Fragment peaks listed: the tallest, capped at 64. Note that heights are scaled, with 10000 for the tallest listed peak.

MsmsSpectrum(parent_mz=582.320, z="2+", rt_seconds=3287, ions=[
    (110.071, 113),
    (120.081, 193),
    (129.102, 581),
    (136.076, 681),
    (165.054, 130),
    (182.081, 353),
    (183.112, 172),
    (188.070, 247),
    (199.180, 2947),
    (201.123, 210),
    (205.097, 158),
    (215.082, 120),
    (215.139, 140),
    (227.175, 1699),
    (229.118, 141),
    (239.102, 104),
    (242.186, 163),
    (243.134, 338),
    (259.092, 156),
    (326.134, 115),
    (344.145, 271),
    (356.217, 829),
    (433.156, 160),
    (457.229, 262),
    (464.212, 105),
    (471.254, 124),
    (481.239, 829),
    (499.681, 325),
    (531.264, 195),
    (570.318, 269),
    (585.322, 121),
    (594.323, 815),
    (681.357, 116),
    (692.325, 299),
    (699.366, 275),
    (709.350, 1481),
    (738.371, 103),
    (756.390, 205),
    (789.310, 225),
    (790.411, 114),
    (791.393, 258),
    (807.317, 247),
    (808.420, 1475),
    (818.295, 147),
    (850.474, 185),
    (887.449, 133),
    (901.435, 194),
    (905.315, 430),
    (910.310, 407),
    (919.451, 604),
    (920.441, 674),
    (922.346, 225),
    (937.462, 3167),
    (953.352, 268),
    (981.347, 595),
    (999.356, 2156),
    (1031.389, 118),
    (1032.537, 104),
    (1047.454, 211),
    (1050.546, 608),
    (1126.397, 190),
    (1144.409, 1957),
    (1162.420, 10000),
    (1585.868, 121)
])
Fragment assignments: {"y1": 182.081, "y2": 239.102, "y4": 481.239, "y5": 594.323, "y6": 709.350, "y7": 808.420, "y8": 937.462, "y9": 1050.546, "b2": 227.175, "b3": 356.217, "b5": 570.318, "y4-NH3": 464.212, "y6-NH3": 692.325, "y7-H2O": 790.411, "y7-NH3": 791.393, "y8-H2O": 919.451, "y8-NH3": 920.441, "y9-H2O": 1032.537, "a2": 199.180, "int. EV-CO": 201.123, "int. LE-CO": 215.139, "int. EV": 229.118, "int. LK": 242.186, "int. LE": 243.134, "int. EVD-H2O": 326.134, "int. EVD": 344.145, "int. LEVD": 457.229, "int. DLKN": 471.254, "Imm-Y": 136.076}
Candidate peptides:
1) ILEVDLKNGY - low, 50%
2) LLEVDLKNGY - low, 50%
These differ only by I and L, which have the same mass.

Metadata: Taxon: Homo sapiens. The sample: strain: C8166; material: T cell line cells; treatment: uninfected; extract: HLA class I-bound peptides (W6/32 immunoprecipitation). The experiment did not involve protease digestion of the sample. Acquired on Orbitrap Fusion Lumos.